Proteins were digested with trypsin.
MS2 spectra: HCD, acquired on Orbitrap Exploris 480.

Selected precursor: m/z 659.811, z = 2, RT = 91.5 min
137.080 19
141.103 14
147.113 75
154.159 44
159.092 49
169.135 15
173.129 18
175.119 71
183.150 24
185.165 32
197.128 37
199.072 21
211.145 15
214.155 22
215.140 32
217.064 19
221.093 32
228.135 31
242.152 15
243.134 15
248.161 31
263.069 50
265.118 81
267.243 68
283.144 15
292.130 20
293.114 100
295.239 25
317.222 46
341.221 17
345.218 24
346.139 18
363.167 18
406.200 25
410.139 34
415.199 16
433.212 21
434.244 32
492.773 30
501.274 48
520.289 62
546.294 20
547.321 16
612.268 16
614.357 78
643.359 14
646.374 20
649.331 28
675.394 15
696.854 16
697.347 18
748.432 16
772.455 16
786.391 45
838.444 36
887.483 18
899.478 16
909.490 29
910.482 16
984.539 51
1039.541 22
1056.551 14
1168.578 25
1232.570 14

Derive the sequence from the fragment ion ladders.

A precursor at m/z 659.811 with charge 2+ means a neutral mass of 1317.607 Da.

Reading from the C-terminal end, the y series starts at water plus a proton (19.018):
y1 147.113: +128.095 = K
y2 248.161: +101.048 = T
y3 434.244: +186.083 = W
y4 547.321: +113.077 = L/I
y5 675.394: +128.073 = Q
y6 838.444: +163.050 = Y
y7 909.490: +71.046 = A
y8 1056.551: +147.061 = F
The last y ion falls 262.06 short of MH+, which corresponds to tentatively D + M(+15.99), or M + M, order unknown

The b ladder begins at 1.007 (a proton) and is read from the N-terminus:
b2 263.069: +262.062 = tentatively D + M(+15.99), or M + M, order unknown
b3 410.139: +147.070 = F

That gives <262.062>FAYQLWTK; these steps do not settle the rest. L = Leu or Ile.

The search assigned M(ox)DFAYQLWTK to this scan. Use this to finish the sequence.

262.062: M(ox)D, 262.062 by calculation
Peptide mass: 1317.606 Da (calculated).

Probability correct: 99%
Ion assignments:
  147.11 y1+
  159.09 W immonium
  199.07 b2-CH4SO+
  248.16 y2+
  263.07 b2+
  346.14 b3-CH4SO+
  363.17 internal-AYQ
  410.14 b3+
  434.24 y3+
  547.32 y4+
  675.39 y5+
  838.44 y6+
  909.49 y7+
  1039.54 y8-NH3+
  1056.55 y8+